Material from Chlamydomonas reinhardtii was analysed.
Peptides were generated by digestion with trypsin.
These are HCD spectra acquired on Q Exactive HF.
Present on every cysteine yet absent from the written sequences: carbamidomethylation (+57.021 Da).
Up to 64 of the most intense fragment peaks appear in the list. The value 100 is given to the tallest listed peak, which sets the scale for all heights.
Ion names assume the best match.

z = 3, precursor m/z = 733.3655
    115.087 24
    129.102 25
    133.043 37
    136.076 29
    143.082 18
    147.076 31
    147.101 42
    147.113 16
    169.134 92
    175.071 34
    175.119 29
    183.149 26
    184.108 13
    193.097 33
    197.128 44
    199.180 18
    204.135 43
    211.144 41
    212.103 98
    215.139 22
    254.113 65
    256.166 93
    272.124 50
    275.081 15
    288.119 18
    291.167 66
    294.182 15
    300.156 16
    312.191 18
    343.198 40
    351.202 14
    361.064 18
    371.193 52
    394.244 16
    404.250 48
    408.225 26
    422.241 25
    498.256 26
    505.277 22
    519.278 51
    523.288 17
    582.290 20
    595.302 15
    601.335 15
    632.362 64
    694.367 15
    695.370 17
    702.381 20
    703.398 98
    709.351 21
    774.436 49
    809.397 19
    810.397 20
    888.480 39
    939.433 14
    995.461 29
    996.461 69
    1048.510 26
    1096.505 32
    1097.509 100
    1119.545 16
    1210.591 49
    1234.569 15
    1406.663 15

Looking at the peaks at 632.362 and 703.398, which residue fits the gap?
Difference 71.036, in line with alanine (A) (residue mass 71.037).

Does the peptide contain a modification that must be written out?
None.

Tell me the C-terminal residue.
That is lysine (K).

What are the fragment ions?
* 703.398 = y(7)
* 256.166 = internal-AAL
* 291.167 = y(3)
* 254.113 = b(3)-H2O
* 632.362 = y(6)
* 371.193 = b(4)
* 519.278 = y(5)
* 272.124 = b(3)
* 774.436 = y(8)
* 404.250 = y(4)
* 204.135 = y(2)
* 343.198 = y(7)-H2O++
* 888.480 = y(9)
* 133.043 = immonium C(cam)
* 175.071 = b(2)
* 147.076 = a(2)
* 498.256 = internal-PLTAD
* 408.225 = internal-PVPN
* 1048.510 = y(10)
* 129.102 = y(1)-H2O
* 422.241 = internal-PNPL
* 505.277 = internal-PVPNP
* 582.290 = b(6)
* 312.191 = internal-PLT
* 288.119 = internal-TAD
* 523.288 = internal-PNPLT
* 1119.545 = y(11)
* 147.113 = y(1)
* 300.156 = internal-ALD
* 294.182 = internal-PVP
* 1234.569 = y(12)
* 1406.663 = y(14)

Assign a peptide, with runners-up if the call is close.
SSPVPNPLTADACNAALDLSGK, probability 0.99